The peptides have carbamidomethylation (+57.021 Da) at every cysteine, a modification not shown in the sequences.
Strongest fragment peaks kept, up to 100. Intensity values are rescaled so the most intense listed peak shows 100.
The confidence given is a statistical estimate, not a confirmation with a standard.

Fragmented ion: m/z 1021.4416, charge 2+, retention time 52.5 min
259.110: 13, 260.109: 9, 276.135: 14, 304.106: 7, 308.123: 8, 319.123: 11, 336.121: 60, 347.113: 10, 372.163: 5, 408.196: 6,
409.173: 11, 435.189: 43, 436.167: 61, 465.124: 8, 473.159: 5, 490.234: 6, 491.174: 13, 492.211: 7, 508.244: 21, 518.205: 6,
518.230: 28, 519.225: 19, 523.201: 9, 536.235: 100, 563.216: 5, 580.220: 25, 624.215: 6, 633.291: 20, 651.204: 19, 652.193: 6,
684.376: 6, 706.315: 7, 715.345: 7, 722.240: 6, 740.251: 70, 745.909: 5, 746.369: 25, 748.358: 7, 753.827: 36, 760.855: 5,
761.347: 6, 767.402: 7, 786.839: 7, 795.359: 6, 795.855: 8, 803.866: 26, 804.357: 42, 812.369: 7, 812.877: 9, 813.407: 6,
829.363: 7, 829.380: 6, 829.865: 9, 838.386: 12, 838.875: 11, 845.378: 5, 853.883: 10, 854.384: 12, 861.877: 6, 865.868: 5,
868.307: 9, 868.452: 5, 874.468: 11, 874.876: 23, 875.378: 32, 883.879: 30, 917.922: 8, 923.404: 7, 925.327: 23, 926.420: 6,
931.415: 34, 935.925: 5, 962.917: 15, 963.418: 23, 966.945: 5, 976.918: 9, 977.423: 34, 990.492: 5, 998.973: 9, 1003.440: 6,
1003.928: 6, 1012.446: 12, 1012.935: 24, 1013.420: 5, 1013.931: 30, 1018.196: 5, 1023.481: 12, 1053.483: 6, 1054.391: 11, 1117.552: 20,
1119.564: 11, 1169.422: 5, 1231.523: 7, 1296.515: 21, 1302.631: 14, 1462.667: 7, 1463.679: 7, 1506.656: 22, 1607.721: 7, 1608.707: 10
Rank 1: EGYVTPVKDQGQCGSCWA
Confidence in the match: near certain
Modified residues: only the fixed ones
Elemental formula: C86H128N24O30S2
Error: +0.8 ppm
Intensity explained: 35%
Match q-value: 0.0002
Precursor neutral mass: 2040.869 Da
Specificity: one end was not made by the enzyme
Order not shown by the fragments: E1-V7, D9-Q10
Assignments: 276.135 y2, 436.167 y3, 523.201 y4, 580.220 y5, 740.251 y6, 868.307 y7, 925.327 y8, 1296.515 y11, 746.369 b7, 874.468 b8, 1117.552 b10, 1302.631 b12, 1462.667 b13, 803.866 b15^2, 883.879 b16^2, 976.918 b17^2, 722.240 y6-18, 795.359 b15-17^2, 874.876 b16-18^2, 875.378 b16-17^2, 1012.446 precursor-18^2, 1012.935 precursor-17^2, 465.124 int CGSC, 491.174 int GSCW, 795.855 b15-17^2+i, 1463.679 b13+i

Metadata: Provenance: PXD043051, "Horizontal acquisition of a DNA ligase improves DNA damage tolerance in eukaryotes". This one is from Adineta vaga. Sample conditions: material: whole animal soluble protein extract. Proteolytic enzyme: trypsin. Instrument of acquisition: timsTOF Pro.